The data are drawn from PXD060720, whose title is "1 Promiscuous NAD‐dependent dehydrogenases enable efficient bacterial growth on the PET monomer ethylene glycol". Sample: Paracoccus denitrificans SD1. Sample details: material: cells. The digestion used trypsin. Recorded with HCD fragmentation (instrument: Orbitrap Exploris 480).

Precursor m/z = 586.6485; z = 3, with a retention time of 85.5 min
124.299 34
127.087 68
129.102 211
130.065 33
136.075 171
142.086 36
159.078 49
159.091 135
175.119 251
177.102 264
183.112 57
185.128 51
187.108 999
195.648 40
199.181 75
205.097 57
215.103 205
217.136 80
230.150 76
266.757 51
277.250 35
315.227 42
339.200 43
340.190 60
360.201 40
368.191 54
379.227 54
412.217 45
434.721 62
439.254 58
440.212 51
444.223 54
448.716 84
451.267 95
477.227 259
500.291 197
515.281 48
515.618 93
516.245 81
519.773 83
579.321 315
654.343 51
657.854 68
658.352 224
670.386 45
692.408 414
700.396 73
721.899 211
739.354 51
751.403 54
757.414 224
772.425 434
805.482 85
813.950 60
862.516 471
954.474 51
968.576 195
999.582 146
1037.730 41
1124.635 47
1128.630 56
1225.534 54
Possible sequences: {"DVTKWEHGLLQYLR": 0.99}
Chemical formula: C81H124N22O22
Bond coverage: 11 of 13
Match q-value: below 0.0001
Source protein: ATP synthase subunit alpha (atpA, A1B8N8)
Residues: 461-474
Taxon: Paracoccus denitrificans
Order not fixed by the main ion series: D1-V2, Y12-L13
Labelled peaks: 175.119 y1 +R, 451.267 y3 +YL, 579.321 y4 +Q, 692.408 y5 +L, 805.482 y6 +L, 862.516 y7 +G, 999.582 y8 +H, 500.291 y8²⁺, 1128.630 y9 +E, 657.854 y10²⁺ +W, 721.899 y11²⁺ +K, 772.425 y12²⁺ +T, 515.281 y12³⁺, 215.103 b2 +DV, 448.716 b7²⁺, 477.227 b8²⁺ +G, 654.343 b11²⁺ +LLQ, 440.212 b7-NH3²⁺, 187.108 a2, 230.150 internal TK, 444.223 internal KWE, 136.075 Y immonium, 159.091 W immonium